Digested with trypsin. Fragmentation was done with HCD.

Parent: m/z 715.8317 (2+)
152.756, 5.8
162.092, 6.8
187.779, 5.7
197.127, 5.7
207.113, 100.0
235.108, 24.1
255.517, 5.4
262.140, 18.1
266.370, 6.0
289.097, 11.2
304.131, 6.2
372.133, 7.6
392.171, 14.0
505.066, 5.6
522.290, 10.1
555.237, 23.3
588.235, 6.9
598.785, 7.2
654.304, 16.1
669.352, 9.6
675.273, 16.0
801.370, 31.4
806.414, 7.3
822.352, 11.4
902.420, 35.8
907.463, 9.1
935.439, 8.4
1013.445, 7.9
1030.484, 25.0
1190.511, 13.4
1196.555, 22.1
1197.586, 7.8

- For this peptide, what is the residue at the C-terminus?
  Lysine [K].

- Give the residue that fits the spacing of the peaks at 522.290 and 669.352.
  The two peaks differ by 147.062; this matches phenylalanine (F), residue mass 147.068.

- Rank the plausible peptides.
  SFSSDTHFFIDK
Certainty: 99%

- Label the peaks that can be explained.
  207.113 -> a2; 235.108 -> b2; 262.140 -> y2; 304.131 -> b3-H2O; 522.290 -> y4; 598.785 -> y10^2; 669.352 -> y5; 806.414 -> y6; 907.463 -> y7; 1196.555 -> y10

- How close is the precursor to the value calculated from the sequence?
  The calculated value is m/z 715.8330, and the resulting error is -1.8 ppm.

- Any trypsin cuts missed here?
  Count: 0.